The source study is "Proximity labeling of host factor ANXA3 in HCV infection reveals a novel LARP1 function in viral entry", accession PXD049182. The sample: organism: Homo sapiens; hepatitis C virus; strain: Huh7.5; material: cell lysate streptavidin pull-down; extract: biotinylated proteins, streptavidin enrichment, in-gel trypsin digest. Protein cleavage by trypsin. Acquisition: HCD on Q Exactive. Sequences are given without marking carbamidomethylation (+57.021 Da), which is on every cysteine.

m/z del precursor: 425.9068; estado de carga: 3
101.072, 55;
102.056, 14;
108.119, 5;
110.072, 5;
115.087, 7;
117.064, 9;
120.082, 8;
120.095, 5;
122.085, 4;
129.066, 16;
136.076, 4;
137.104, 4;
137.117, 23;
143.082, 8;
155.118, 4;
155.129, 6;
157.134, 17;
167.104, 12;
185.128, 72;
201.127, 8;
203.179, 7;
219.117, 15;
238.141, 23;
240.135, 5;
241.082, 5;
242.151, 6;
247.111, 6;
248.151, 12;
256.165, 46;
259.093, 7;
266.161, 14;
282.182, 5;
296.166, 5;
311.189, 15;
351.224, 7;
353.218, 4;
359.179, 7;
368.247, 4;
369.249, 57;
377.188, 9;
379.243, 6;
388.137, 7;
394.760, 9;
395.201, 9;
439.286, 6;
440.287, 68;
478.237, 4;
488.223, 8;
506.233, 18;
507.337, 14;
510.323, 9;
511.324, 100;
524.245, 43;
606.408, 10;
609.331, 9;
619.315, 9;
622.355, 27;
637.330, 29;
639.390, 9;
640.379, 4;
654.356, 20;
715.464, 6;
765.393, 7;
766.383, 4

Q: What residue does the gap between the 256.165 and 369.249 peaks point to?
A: The distance between the peaks is 113.084, which fits the residue mass of leucine or isoleucine (L/I), 113.084.

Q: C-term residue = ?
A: That is arginine (R).

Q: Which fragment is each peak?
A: immonium Q (101.072) | immonium E (102.056) | AA-28 internal (115.087) | AA internal (143.082) | y1 (185.128) | EE-18 internal (241.082) | LQ internal (242.151) | b2-18 (248.151) | y2 (256.165) | EE internal (259.093) | b2 (266.161) | y3 (369.249) | b3-18 (377.188) | EEE internal (388.137) | b3 (395.201) | y4 (440.287) | b4-18 (506.233) | y5 (511.324) | b4 (524.245) | a5 (609.331) | b5-18 (619.315) | y6-17 (622.355) | b5 (637.330) | b6 (765.393)

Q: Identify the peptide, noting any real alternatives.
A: K(+8.01)EEELQAALAR(+10.01)
Confidence in the match: 99%

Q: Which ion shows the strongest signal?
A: That's y5 at m/z 511.324, in other words the last 5 residues (AALAR), charge 1+.

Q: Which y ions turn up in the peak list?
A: y1, y2, y3, y4 and y5.